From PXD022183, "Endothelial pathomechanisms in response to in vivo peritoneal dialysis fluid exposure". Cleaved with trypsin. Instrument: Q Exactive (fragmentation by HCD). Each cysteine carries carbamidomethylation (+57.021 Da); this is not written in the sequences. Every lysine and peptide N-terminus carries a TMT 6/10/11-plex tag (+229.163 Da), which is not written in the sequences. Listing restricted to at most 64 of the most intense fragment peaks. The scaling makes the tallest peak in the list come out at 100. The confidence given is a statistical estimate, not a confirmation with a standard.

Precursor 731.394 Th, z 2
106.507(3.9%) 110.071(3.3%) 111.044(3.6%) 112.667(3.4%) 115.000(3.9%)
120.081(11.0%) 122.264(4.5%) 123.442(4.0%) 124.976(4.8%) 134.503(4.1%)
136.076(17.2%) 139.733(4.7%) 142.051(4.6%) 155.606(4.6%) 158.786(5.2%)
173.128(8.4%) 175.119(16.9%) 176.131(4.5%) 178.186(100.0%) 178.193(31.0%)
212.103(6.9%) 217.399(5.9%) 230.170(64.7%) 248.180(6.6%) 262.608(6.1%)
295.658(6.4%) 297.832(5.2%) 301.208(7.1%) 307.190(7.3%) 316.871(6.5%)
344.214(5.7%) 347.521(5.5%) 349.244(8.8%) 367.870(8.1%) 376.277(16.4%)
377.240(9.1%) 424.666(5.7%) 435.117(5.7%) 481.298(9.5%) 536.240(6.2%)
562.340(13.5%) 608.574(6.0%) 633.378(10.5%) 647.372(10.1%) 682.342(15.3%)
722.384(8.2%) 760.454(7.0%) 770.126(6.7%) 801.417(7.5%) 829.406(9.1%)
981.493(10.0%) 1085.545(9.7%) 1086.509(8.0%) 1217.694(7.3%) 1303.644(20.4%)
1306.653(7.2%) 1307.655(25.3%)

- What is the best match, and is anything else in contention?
  #1 FSAM(ox)FQEK, very likely, 90%

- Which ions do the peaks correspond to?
  whole tag: 230.170
y(1): 376.277
b(4): 682.342
immonium F: 120.081
y(3): 633.378
y(6)-NH3: 981.493
y(7): 1085.545
b(1): 377.240
b(5): 829.406
a(1): 349.244
precursor-H2O^2+: 722.384
b(7): 1086.509
a(5): 801.417

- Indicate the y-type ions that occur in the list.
  y1, y3 and y7.

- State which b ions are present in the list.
  b1, b4, b5 and b7.

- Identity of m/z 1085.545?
  Ion y(7) is the peak at m/z 1085.545: the last 7 residues (SAMFQEK), charge 1+.

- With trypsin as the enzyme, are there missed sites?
  It has none.